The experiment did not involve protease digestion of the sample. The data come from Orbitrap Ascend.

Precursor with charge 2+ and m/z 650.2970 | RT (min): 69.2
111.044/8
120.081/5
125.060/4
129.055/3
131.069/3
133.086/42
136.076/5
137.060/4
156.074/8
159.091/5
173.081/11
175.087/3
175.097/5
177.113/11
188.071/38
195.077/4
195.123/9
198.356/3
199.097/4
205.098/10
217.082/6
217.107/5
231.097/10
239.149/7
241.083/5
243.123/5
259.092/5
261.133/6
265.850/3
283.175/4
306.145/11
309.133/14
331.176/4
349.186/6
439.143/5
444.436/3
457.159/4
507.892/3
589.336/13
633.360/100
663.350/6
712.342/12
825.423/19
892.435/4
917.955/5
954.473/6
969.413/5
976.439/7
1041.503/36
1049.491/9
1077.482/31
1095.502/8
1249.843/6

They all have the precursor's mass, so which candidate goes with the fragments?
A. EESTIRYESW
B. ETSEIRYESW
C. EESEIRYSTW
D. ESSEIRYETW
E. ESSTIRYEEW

Choice C (EESEIRYSTW). Per candidate, the matched b and y ions number 5 for A, 3 for B, 8 for C, 4 for D and 3 for E.

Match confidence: confident
Peak labels: immonium Y (136.08), immonium W (159.09), y1 (205.10), a2 (231.10), b2-H2O (241.08), b2 (259.09), y2 (306.15), b4-H2O (457.16), y5 (712.34), y6 (825.42), y7 (954.47), b8-H2O (976.44), y8 (1041.50), b9-H2O (1077.48), b9 (1095.50)